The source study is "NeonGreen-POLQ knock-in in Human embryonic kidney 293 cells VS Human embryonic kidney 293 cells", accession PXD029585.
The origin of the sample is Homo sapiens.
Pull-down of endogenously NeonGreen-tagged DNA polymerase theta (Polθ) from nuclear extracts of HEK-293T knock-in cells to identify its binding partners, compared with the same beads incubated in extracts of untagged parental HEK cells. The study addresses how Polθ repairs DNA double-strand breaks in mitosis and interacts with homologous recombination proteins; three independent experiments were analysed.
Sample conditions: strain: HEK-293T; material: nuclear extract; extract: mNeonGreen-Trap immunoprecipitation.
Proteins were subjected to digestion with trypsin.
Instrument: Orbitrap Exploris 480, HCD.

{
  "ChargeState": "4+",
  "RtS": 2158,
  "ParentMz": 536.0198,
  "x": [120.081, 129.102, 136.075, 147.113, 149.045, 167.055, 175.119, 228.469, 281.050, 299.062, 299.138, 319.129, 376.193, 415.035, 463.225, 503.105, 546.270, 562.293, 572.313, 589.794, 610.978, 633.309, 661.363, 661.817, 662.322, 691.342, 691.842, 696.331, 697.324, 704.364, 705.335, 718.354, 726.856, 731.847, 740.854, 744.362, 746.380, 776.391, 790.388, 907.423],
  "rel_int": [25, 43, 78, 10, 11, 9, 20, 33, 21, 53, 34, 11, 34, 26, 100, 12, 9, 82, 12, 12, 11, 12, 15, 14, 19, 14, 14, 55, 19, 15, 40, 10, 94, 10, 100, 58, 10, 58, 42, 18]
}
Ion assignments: y_1-18 at 129.102; y_1 at 147.113; y_10^2+ at 546.270; y_5 at 562.293; y_6 at 661.363; y_7 at 790.388
Proposed sequence: (pyro)-QLVGLNMDPVVCVEVGDDKK (good, 90%)
Modifications: cyclisation to pyroglutamate on the N-terminus | Elemental formula: C92H153N23O31S2 | Intensity explained: 16% | Backbone bonds with an ion: 5 of 19 | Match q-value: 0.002 | Neutral mass: 2140.050 Da